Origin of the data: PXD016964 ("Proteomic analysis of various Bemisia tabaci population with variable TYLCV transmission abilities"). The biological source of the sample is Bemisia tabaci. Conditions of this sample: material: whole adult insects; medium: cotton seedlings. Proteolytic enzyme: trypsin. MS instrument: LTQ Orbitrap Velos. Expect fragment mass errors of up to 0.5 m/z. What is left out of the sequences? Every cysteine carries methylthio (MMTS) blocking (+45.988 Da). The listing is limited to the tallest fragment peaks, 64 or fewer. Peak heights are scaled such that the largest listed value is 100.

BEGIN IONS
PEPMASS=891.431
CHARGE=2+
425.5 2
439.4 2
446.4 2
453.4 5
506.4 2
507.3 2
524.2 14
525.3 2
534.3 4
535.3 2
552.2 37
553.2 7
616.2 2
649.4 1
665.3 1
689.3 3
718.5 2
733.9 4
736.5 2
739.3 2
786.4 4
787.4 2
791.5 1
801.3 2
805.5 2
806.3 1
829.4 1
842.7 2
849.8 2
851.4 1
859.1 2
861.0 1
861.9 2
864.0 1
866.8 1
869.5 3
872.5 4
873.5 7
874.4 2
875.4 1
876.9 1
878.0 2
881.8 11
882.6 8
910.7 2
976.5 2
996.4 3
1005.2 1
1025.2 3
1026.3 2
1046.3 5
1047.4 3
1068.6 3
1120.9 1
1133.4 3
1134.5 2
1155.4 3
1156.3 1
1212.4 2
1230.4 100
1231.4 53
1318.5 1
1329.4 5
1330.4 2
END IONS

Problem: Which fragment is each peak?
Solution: 689.3 -> y6, 786.4 -> y7 +P, 1046.3 -> y9 +PY, 1133.4 -> y10 +S, 1230.4 -> y11 +P, 1329.4 -> y12 +V, 453.4 -> b4, 552.2 -> b5 +V, 996.4 -> b9, 534.3 -> b5-H2O, 524.2 -> a5, 535.3 -> b5-H2O iso1, 553.2 -> b5 iso1, 787.4 -> y7 iso1, 1047.4 -> y9 iso1, 1134.5 -> y10 iso1, 1231.4 -> y11 iso1, 1330.4 -> y12 iso1

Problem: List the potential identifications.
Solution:
* LSDHVPSPYPNEEAAR, 0.99

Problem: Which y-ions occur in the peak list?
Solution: y6, y7, y9, y10, y11 and y12.

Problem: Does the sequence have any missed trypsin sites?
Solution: Count: 0.

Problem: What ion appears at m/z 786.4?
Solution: The peak at m/z 786.4 comes from y7, that is, the last 7 residues (PNEEAAR), charge 1+.